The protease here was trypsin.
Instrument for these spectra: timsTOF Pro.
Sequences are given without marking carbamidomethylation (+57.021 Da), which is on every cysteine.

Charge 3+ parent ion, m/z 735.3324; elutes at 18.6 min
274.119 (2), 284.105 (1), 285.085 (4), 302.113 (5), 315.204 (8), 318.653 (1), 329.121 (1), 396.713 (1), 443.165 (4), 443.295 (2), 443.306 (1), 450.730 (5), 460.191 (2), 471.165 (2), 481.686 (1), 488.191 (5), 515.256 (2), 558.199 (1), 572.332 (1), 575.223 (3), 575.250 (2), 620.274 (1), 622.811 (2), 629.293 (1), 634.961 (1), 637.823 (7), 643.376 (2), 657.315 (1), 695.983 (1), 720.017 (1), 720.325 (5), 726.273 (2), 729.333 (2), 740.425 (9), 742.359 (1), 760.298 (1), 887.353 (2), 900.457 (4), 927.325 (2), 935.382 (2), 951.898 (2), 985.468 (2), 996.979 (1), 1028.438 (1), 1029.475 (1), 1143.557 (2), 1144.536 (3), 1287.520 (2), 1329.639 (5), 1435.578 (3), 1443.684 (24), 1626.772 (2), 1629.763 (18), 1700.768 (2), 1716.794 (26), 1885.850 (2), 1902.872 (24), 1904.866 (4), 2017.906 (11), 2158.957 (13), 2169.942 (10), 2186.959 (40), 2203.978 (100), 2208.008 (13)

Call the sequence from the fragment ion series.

The precursor has m/z 735.3324 and charge 3+, which gives a neutral mass of 2202.975 Da.

Beginning at water plus a proton (19.018), read the y ions from the C-terminus:
y? 315.204: +296.186 = an unassigned stretch
y? 443.295: +128.091 = K
y? 572.332: +129.037 = E
y? 643.376: +71.044 = A
y? 740.425: +97.049 = P
y? 900.457: +160.032 = C(+57.02)
y? 1143.557: +243.100 = a gap, perhaps D + Q, or E + N, or G + W
y? 1329.639: +186.082 = a gap, perhaps W, or A + D, or E + G, or S + V
y? 1443.684: +114.045 = N
y? 1629.763: +186.079 = W
y? 1716.794: +87.031 = S
y? 1902.872: +186.078 = W
y? 2017.906: +115.034 = D
From the end of the y ladder to the whole peptide (MH+): 186.08 = W

Take a proton (1.007) as the start and read the b series from the N-terminus:
b2 302.113: +301.106 = a gap, perhaps D + W
b3 488.191: +186.078 = W
b4 575.223: +87.032 = S

Reading, N- to C-terminus: WDWSWN{186.082}{243.100}CPAEK{296.186} (unresolved stretches are given as masses).

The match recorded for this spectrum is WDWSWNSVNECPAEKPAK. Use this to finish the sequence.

186.082: SV, 186.100 by calculation
243.100: NE, 243.086 by calculation
296.186: PAK, 296.185 by calculation
Total: 2202.979 Da calculated, 2202.975 Da from the precursor.

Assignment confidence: confident, 99%
Interpreted peaks: a2 274.119, b2-H2O 284.105, b2 302.113, y3 315.204, y4 443.295, y8^2+ 450.730, a3 460.191, b3 488.191, y9^2+ 515.256, y5 572.332, b4 575.223, y16^3+ 634.961, y6 643.376, precursor-H2O^3+ 729.333, y7 740.425, y8 900.457, y10 1143.557, b10-NH3 1287.520, y12 1329.639, y13 1443.684, y14 1629.763, y15 1716.794, y16-NH3 1885.850, y16 1902.872, y17 2017.906, precursor 2203.978